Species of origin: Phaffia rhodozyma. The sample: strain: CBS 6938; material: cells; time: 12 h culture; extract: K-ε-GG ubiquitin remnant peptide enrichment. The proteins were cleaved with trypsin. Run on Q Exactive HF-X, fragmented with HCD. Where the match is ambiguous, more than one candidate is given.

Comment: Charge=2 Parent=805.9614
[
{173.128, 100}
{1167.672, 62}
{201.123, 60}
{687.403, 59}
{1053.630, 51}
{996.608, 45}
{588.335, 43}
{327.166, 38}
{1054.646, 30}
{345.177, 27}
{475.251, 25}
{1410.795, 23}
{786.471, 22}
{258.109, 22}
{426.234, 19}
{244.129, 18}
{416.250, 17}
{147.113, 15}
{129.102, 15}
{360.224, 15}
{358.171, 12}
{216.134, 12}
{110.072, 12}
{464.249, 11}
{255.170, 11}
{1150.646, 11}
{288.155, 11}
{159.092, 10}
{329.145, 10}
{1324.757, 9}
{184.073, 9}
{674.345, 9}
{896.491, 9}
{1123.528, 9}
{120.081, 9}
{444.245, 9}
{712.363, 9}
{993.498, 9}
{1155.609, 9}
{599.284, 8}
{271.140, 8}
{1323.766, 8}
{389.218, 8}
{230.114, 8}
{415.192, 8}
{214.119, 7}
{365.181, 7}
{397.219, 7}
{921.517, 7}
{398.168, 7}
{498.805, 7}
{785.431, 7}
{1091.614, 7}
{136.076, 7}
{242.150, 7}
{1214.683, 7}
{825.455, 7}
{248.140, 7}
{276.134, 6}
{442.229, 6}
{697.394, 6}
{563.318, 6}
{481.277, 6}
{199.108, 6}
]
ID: TVSGVNGPLVVLDNVK, probability 99%
Formula: C71H123N19O23 | Mass error: +2.7 ppm | Matched intensity: 71% | Protein: Vacuolar proton pump subunit B (A0A0F7SE87) | Position in protein: 33-48 | Taxon: Phaffia rhodozyma | Residues whose order the peaks leave open: T1-V2, N14-V15
Identified fragments: y1 = 147.113, y3 = 360.224, y4 = 475.251, y5 = 588.335, y6 = 687.403, y7 = 786.471, y9 = 996.608, y9^2 = 498.805, y10 = 1053.630, y11 = 1167.672, y13 = 1323.766, y14 = 1410.795, b2 = 201.123, b3 = 288.155, b4 = 345.177, b5 = 444.245, b8 = 712.363, y1-H2O = 129.102, y11-NH3 = 1150.646, y14-NH3^2 = 697.394, b4-H2O = 327.166, b5-H2O = 426.234, a2 = 173.128, a5 = 416.250, internal VN = 214.119, internal VSG = 244.129, internal GVN = 271.140, internal DNV = 329.145, internal SGVN = 358.171, internal VLDN = 442.229